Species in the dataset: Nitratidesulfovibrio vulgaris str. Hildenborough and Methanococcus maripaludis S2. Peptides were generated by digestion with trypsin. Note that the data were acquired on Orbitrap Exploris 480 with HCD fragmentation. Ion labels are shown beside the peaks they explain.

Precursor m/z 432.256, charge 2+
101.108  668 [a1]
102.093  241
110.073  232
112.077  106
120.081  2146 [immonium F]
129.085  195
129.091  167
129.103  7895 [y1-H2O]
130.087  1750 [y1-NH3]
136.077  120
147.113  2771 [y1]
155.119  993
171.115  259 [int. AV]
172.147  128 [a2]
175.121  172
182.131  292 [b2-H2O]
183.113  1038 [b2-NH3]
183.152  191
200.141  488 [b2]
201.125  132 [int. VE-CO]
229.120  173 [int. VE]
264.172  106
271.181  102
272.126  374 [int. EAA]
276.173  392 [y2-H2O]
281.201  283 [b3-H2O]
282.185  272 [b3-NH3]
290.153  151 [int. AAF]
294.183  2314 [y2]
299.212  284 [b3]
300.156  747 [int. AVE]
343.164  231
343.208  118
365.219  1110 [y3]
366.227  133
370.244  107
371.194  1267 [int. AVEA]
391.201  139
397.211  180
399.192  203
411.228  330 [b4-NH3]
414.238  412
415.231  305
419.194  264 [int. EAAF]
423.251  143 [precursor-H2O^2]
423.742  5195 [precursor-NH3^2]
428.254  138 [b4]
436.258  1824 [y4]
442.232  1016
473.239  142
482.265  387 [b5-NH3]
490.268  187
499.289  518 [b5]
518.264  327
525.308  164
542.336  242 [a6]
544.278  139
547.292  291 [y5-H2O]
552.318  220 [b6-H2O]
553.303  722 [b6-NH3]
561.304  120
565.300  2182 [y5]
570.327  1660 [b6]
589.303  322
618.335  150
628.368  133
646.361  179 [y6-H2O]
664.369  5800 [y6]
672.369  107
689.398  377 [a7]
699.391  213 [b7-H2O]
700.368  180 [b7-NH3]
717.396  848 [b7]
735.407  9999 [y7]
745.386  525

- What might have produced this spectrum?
  KAVEAAFK 99%

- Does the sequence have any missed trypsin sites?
  1; cleavage was missed after K1.

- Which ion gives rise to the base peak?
  The peak at m/z 735.407 is assigned to y7, which represents the last 7 residues (AVEAAFK), charge 1+.

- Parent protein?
  Large ribosomal subunit protein uL23 (rplW, Q72CH8, Nitratidesulfovibrio vulgaris), residues 41 to 48.